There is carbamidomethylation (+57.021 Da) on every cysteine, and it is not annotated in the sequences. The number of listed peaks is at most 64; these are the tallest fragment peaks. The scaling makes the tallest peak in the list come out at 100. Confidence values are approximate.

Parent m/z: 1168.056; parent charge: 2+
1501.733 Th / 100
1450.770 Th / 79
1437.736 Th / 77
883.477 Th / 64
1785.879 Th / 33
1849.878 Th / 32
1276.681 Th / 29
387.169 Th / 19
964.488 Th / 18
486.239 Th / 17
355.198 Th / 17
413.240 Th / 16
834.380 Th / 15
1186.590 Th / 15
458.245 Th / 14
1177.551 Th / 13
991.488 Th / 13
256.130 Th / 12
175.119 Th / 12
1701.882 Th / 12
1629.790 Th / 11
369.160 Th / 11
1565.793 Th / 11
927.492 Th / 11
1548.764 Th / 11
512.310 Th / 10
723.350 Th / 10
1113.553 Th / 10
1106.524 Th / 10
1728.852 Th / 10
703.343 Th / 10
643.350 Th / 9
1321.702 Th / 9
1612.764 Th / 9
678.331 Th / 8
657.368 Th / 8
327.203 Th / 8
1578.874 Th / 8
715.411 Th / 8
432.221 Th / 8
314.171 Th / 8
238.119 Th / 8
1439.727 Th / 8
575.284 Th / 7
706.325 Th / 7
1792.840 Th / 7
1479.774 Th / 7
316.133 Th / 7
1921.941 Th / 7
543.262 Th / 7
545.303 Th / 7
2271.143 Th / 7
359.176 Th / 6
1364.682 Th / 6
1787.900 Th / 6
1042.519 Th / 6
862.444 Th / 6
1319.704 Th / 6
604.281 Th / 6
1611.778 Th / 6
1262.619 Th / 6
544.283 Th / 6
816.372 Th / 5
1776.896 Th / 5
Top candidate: MPSAVGYQPNLADEM[Oxidation]GLLQER - 0.99
PTMs: oxidation on M15
Elemental formula: C99H159N27O34S2
Theoretical neutral mass: 2334.0984 Da
Bond coverage: 14 of 20
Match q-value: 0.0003
Species: Streptomyces rimosus
Order not shown by the fragments: M1-S3, P9-L11, G16-L17, Q19-E20
What each peak is:
1501.733,y13
1437.736,y13-CH4SO
1785.879,y16-CH4SO
1849.878,y16
387.169,b4
486.239,b5
355.198,int(PSAV)
834.380,b8
458.245,a5
1177.551,y10
991.488,y8
256.130,int(PSA)
175.119,y1
1629.790,y14
369.160,b4-H2O
1565.793,y14-CH4SO
927.492,y8-CH4SO
1113.553,y10-CH4SO
1106.524,y9
1728.852,y15-CH4SO
1612.764,y14-NH3
678.331,a7
715.411,y6
432.221,y3
238.119,int(PSA-H2O)
575.284,int(PSAVGY)
706.325,b7
1792.840,y15
316.133,b3
543.262,b6
545.303,y4
359.176,a4
1042.519,y9-CH4SO
862.444,y7
1611.778,y14-H2O
816.372,b8-H2O

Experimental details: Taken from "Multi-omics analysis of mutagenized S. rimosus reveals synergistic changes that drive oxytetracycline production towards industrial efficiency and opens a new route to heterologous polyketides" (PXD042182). Sample organism: Streptomyces rimosus subsp. rimosus. Sample conditions: material: cells. The proteins had been digested by trypsin. Data acquired on Q Exactive HF. Where isotope peaks gave a fragment's charge, it was converted to its singly charged m/z.